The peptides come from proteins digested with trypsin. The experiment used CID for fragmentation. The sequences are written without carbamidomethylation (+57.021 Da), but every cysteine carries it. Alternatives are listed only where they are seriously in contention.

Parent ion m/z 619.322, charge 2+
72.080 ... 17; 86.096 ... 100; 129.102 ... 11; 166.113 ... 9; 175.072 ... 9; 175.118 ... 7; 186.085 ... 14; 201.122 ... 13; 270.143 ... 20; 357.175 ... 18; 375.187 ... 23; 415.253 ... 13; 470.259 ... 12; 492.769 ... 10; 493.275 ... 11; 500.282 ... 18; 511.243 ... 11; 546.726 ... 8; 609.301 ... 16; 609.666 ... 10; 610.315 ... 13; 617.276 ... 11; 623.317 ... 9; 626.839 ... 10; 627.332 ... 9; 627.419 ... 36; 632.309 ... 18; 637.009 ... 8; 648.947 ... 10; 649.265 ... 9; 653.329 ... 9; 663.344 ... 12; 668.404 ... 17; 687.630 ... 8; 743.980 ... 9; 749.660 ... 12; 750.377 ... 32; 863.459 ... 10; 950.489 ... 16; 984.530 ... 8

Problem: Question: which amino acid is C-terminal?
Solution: Arginine, written R.

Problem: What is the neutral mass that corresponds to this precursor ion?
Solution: The value is 1236.629 Da, the product of (m/z − 1.00728) and 2.

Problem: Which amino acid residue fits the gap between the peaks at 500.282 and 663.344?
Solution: That is a gap of 163.062, so it matches tyrosine (Y) (residue mass 163.063).

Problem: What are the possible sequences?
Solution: SSLSISYPVER - 0.99

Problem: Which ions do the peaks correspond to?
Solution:
m/z 86.096: imm L/I
m/z 750.377: y6
m/z 375.187: b4
m/z 270.143: b3-18
m/z 500.282: y4
m/z 357.175: b4-18
m/z 72.080: imm V
m/z 950.489: y8
m/z 610.315: precursor-18^2+
m/z 201.122: int SL
m/z 663.344: y5
m/z 470.259: b5-18
m/z 863.459: y7
m/z 175.072: b2
m/z 175.118: y1

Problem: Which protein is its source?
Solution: Actin related protein T3 (ACTRT3, A0A3Q2HJJ5), residues 62 to 72.

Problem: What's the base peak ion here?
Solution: The ion observed at m/z 86.096 is imm L/I. It represents the immonium ion of leucine or isoleucine.

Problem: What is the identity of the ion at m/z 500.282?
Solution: You are looking at y4 at m/z 500.282, which corresponds to the last 4 residues (PVER), charge 1+.